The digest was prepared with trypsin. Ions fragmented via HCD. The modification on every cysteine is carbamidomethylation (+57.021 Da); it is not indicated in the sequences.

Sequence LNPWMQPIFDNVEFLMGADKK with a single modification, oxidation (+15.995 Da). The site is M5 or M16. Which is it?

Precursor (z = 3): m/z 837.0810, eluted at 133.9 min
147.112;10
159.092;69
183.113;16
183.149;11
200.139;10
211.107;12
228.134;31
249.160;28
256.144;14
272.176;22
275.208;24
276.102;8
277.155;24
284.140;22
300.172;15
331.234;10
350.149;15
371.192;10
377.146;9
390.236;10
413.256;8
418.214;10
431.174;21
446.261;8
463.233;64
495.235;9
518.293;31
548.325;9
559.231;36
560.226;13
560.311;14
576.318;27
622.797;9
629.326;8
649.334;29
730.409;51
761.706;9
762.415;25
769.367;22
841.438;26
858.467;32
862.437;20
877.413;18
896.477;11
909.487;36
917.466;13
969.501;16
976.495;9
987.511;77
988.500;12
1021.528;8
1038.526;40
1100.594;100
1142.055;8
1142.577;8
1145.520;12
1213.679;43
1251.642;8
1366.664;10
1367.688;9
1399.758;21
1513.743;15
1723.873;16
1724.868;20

M5 carries the modification: LNPWM(+15.99)QPIFDNVEFLMGADKK. M5 fits y6+ at 649.334, y8+ at 909.487 and y9+ at 1038.526; the alternative, M16, fails to.

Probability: 99%
Matched peaks:
159.092,Imm-W
1038.526,y9+
559.231,internal-PWM(+15.99)Q
909.487,y8+
518.293,y5+
228.134,b2+
649.334,y6+
762.415,y7+
275.208,y2+
769.367,internal-PWM(+15.99)QPI
431.174,internal-PWM(+15.99)
862.437,y15++
1724.868,y15+ isotope
1723.873,y15+
1513.743,y13+
917.466,y16-H2O++
211.107,b2-NH3+
147.112,y1+
1366.664,y12+
200.139,a2+
390.236,y3+
377.146,internal-FDN
1251.642,y11+